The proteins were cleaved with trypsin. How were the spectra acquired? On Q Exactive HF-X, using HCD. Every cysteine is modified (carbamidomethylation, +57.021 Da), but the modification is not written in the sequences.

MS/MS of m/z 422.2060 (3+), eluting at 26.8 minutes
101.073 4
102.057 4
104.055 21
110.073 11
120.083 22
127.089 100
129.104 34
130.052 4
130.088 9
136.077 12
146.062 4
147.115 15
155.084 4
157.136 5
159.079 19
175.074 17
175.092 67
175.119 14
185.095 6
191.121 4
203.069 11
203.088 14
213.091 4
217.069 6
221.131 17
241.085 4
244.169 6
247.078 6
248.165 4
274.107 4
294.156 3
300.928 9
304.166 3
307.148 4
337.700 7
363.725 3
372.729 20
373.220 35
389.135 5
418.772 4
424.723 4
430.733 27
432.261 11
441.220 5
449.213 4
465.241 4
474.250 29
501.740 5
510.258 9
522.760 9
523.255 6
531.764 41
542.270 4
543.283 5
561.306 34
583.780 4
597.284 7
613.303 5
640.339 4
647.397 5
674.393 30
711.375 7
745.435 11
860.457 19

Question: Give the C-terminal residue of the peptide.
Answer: The residue is arginine (R).

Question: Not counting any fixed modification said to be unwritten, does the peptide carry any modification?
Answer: Yes. Reportable: deamidation on N5.

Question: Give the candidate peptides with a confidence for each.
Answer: AMDSN[Deamidated]AIEKER, 99%

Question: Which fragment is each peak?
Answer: 175.119 is y1, 304.166 is y2, 432.261 is y3, 561.306 is y4, 674.393 is y5, 337.700 is y5^2, 745.435 is y6, 373.220 is y6^2, 860.457 is y7, 430.733 is y7^2, 474.250 is y8^2, 531.764 is y9^2, 597.284 is y10^2, 203.088 is b2, 465.241 is y8-18^2, 522.760 is y9-18^2, 523.255 is y9-17^2, 175.092 is a2, 175.074 is internal DS-28, 203.069 is internal DS, 247.078 is internal MD, 274.107 is internal SN[Deamidated]A, 389.135 is internal DSN[Deamidated]A, 102.057 is immonium E, 104.055 is immonium M

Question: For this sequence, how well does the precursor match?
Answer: Error +15.5 ppm vs. calculated m/z 422.1994.

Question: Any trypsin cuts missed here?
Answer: 1: after K9.